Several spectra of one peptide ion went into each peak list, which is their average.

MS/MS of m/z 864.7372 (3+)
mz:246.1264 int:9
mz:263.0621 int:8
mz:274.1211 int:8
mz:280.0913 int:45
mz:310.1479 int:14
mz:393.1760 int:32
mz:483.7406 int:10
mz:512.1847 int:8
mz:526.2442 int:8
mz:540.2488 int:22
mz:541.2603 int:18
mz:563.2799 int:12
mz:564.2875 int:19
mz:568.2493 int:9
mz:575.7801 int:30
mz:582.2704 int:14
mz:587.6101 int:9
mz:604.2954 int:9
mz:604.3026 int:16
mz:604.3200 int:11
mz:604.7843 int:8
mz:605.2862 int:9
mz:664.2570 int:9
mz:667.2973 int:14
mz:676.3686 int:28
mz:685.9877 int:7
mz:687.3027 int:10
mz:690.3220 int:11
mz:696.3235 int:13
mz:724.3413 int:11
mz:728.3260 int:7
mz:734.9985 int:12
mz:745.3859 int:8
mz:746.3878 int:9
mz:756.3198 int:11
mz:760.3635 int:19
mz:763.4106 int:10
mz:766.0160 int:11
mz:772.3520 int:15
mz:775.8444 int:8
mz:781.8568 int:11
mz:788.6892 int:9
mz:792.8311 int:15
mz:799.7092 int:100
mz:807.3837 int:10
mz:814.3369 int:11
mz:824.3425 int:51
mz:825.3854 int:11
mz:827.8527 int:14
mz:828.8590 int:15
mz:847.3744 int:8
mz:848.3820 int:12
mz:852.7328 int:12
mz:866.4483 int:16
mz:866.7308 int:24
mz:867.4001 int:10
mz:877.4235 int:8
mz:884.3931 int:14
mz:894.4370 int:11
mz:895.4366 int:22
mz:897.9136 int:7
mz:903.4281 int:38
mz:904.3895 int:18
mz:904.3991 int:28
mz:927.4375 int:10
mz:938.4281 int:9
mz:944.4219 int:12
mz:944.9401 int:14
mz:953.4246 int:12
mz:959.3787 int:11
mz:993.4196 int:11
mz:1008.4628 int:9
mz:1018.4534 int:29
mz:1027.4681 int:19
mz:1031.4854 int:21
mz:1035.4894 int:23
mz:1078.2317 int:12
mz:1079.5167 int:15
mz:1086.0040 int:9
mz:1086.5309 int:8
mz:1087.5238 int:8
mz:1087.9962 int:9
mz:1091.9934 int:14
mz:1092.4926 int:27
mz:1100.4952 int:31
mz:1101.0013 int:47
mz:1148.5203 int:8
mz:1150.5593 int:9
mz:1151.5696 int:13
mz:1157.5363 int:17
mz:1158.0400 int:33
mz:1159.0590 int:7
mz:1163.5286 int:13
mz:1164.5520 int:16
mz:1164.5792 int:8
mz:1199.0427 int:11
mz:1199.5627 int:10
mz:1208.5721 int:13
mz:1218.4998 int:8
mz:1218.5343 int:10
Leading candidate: HTAPGVLSMANAGPNTNGSQFFIC(+57.02)T (99%)
Molecular formula: C111H170N32O36S2; Matched intensity: 33%; Bond coverage: 13 of 24; Order not shown by the fragments: H1-A3, P4-V6, A10-N11, P14-T16, N17-Q20, C24-T25
Matched peaks:
b22++ 13C	1101.0013
y2+	280.0913
y3+	393.1760
b22++	1100.4952
b12++	575.7801
b21-NH3++	1018.4534
b7+	676.3686
b22-NH3++ 13C	1092.4926
y4+	540.2488
b16++	760.3635
a9+	866.4483
b11+	1079.5167
b3+	310.1479
y7-H2O+	884.3931
b22-NH3++	1091.9934
b20-NH3++	944.9401
b20-H2O++	944.4219
b20++	953.4246
b6+	563.2799
b9+	894.4370
b8+	763.4106
y5+	687.3027
internal FFIC(+57.02)	568.2493
b13++	604.2954
b12+	1150.5593
b8-H2O+	745.3859
b23-NH3++	1148.5203

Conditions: The analysed material came from Zea mays. The peptide ions were fragmented by CID.